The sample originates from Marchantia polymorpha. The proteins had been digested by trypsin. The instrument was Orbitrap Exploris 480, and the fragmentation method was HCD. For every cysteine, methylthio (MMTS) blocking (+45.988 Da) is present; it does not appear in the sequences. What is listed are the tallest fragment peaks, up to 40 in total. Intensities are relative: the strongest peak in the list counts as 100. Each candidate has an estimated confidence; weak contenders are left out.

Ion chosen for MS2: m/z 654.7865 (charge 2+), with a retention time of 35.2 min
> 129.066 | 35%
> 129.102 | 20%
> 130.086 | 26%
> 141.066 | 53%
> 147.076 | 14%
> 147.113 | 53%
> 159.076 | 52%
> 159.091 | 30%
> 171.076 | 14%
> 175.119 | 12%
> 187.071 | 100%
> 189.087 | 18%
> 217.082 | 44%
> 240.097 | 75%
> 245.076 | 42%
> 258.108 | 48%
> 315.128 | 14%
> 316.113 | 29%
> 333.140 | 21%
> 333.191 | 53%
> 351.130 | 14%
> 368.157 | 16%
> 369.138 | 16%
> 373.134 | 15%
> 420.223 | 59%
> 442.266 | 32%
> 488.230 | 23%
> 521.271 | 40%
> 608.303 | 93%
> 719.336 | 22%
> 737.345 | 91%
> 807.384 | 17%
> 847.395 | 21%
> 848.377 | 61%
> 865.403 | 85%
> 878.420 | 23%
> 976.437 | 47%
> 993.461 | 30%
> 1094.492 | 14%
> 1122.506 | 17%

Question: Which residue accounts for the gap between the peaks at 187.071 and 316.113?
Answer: Taking the difference yields 129.042, in agreement with glutamate (E), residue mass 129.043.

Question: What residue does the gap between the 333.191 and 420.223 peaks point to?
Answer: Spacing 87.032 -> serine (S), residue mass 87.032.

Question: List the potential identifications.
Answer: ADEQQESTSWK 0.99

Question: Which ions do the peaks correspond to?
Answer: 187.071 b2; 608.303 y5; 737.345 y6; 865.403 y7; 240.097 internal EQ-H2O; 848.377 y7-NH3; 420.223 y3; 333.191 y2; 147.113 y1; 159.076 a2; 258.108 internal EQ; 976.437 y8-NH3; 217.082 internal ES; 245.076 internal DE; 521.271 y4; 993.461 y8; 159.091 Imm-W; 316.113 b3; 130.086 y1-NH3; 488.230 y8-H2O 2+; 719.336 y6-H2O; 847.395 y7-H2O; 129.102 y1-H2O; 189.087 internal ST; 1122.506 y9; 373.134 internal DEQ; 171.076 internal ST-H2O

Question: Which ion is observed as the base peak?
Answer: For m/z 187.071, the assignment is b2: the first 2 residues (AD), charge 1+.

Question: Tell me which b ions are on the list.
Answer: b2 and b3.

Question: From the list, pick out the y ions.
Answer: y1, y2, y3, y4, y5, y6, y7, y8 and y9.

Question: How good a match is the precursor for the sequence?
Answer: Calculation gives m/z 654.7888, hence an error of -3.5 ppm.